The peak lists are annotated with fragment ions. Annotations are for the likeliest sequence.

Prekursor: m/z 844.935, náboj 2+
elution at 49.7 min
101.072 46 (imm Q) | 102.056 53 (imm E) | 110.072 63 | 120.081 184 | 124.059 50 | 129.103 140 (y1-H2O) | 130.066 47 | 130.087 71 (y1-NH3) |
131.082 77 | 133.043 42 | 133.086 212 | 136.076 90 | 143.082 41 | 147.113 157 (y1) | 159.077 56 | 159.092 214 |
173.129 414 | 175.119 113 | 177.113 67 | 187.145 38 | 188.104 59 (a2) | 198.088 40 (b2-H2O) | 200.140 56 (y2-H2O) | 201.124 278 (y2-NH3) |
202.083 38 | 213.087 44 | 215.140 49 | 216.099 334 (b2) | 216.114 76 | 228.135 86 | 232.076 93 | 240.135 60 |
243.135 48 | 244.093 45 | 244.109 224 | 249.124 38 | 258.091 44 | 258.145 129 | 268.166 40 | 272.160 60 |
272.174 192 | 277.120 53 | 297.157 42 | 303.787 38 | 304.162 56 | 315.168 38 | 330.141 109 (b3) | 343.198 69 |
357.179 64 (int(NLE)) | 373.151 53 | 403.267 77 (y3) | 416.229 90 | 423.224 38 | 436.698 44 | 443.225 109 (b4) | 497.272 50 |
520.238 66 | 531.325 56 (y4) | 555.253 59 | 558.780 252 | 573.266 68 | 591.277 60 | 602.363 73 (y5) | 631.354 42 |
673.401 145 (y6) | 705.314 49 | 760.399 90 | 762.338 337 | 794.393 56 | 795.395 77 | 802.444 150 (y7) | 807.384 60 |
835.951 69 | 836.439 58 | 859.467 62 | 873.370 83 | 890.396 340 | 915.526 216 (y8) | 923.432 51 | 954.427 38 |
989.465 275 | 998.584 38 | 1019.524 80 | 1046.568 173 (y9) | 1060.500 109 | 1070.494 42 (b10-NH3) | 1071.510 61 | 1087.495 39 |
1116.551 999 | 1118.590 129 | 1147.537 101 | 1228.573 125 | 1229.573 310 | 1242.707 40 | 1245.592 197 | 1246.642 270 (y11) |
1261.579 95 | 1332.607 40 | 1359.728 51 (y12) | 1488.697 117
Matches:
#1 NTNLEAMLEAAQK(+57.02)AK (75%)
Observed mass: 1687.855 Da

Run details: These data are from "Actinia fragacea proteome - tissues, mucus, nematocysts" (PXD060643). Taxon: Actinia fragacea. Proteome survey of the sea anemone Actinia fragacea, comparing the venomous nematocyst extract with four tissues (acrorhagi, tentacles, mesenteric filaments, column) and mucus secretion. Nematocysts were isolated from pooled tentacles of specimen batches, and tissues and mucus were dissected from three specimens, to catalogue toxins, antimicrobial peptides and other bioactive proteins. Conditions of this sample: extract: SDT buffer protein extract, trypsin digest. Peptides were produced with trypsin as the protease. Peptides were fragmented with HCD and the spectra were recorded on Q Exactive HF.